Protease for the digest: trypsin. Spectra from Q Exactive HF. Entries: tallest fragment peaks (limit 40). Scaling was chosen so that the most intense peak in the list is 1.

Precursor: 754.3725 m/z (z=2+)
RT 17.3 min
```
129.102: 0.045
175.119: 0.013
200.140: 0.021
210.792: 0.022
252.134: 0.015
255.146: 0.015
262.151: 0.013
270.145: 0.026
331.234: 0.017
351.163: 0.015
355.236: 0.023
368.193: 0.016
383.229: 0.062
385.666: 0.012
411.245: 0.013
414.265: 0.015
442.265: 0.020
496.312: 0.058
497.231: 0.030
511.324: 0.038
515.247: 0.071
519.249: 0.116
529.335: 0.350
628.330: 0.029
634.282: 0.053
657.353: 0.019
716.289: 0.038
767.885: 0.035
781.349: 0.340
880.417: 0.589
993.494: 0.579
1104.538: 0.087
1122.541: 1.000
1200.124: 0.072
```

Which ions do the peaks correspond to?
175.12 y1, 262.15 y2, 519.25 y4, 634.28 y5, 781.35 y6, 880.42 y7, 993.49 y8, 1122.54 y9, 515.25 b5, 628.33 b6, 1104.54 y9-H2O, 368.19 b4-H2O, 497.23 b5-H2O, 200.14 int. AK, 442.27 int. AKEI

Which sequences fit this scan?
ADAKEIVFDQESR - firm, 99%